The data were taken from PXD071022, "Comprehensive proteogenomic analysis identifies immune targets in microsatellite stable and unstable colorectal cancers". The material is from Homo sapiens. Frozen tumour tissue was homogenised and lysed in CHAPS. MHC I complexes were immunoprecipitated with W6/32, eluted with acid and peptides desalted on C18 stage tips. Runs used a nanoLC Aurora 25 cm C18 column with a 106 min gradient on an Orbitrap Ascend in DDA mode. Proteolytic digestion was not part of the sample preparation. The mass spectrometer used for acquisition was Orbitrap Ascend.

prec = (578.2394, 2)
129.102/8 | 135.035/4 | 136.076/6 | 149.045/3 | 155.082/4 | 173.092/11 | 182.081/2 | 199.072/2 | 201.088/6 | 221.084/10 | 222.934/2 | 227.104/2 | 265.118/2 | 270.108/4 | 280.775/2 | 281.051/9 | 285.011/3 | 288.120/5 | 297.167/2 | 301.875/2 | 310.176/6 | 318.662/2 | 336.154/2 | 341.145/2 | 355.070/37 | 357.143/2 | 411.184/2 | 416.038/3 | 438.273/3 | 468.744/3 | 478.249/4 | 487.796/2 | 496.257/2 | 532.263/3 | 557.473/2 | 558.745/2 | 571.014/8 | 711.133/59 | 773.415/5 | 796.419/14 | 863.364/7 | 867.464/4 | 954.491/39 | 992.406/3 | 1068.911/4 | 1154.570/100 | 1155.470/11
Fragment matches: Imm-Y 136.076 | y1 182.081 | a2 265.118 | y4 532.263 | y7 863.364 | y8 992.406 | parent 1155.470
Peptide: YEDESGHRY
Confidence: 90%
Mods: none | Error: +1.2 ppm | Share of listed intensity explained: 8% | Backbone bonds with an ion: 4 of 8 | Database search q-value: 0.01 | Order not shown by the fragments: D3-S5, G6-R8
Probable second peptide in the scan: AESASEAAKKY (2+), giving b2 201.088 | b3 288.120 | y2 310.176 | y3 438.273 | y7 796.419 | y9 954.491